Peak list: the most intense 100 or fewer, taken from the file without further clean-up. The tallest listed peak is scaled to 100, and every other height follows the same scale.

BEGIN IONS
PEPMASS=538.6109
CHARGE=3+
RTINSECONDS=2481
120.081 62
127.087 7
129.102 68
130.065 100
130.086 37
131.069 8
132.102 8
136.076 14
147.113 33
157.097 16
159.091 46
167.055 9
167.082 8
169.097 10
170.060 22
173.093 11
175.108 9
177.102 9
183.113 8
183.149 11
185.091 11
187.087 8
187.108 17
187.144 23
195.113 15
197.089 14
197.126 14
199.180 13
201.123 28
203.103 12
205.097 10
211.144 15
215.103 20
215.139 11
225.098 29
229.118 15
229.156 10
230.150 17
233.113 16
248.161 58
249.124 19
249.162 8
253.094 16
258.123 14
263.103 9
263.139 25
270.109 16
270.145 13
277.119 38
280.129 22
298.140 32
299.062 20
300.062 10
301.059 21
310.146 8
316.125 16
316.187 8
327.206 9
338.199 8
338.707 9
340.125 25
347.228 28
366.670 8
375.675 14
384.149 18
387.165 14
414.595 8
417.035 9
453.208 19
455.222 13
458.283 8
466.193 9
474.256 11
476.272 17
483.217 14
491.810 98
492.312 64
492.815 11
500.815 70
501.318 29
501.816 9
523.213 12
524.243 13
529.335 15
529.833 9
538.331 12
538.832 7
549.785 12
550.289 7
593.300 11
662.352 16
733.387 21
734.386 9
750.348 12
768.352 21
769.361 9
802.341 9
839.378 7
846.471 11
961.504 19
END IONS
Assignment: (ac)-ATTISHDLAWEVTK
ID confidence: 0.99
Elemental formula: C72H112N18O24 | Theoretical neutral mass: 1612.8097 Da | Bonds covered: 11 of 13 | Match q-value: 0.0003 | Residues whose order the peaks leave open: A1-T2, T3-I4
Fragment ions: 129.102 y1-18; 130.086 y1-17; 147.113 y1; 159.091 W immonium; 187.108 a2; 215.103 b2; 230.150 y2-18; 248.161 y2; 249.162 y2 isotope; 298.140 b3-18; 316.187 int TTI; 340.125 int SHD; 347.228 y3; 375.675 b7-18^2+; 387.165 int AWE; 453.208 int ISHD; 476.272 y4; 549.785 y9^2+; 550.289 y9^2+ isotope; 593.300 y10^2+; 662.352 y5; 733.387 y6; 734.386 y6 isotope; 750.348 b7-18; 768.352 b7; 769.361 b7 isotope; 846.471 y7; 961.504 y8

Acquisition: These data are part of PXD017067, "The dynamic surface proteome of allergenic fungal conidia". Recorded for this sample: organism: Alternaria alternata; material: resting conidia. enzyme=trypsin. Tandem mass spectra were obtained on Q Exactive.